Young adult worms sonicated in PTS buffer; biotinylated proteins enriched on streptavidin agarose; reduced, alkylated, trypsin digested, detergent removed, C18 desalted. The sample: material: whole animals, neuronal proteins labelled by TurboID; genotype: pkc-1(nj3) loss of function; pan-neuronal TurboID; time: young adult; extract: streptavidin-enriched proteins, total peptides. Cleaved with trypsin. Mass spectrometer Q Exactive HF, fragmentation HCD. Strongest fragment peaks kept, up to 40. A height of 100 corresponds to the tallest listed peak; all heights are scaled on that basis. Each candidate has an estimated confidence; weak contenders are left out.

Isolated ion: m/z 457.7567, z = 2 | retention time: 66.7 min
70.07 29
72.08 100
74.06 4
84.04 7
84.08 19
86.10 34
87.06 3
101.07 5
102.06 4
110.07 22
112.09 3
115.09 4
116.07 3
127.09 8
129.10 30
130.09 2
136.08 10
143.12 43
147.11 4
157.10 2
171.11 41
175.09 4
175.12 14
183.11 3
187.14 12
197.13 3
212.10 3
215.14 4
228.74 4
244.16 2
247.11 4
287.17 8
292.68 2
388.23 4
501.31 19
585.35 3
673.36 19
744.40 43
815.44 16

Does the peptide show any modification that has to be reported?
Modifications to report: none.

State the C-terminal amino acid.
Arginine (R).

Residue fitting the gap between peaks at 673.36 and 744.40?
gap=71.04; residue=alanine (A); residue mass=71.04

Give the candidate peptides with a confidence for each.
VAAGDINVR (prob. 0.99)

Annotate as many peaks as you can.
y1: 175.12
y3: 388.23
y4: 501.31
y6: 673.36
y7: 744.40
y8: 815.44
b2: 171.11
a2: 143.12
V immonium: 72.08
L/I immonium: 86.10
N immonium: 87.06
R-NH3 immonium: 112.09

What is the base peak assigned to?
The signal at m/z 72.08 is annotated V immonium: the immonium ion of valine.

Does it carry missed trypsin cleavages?
It has none.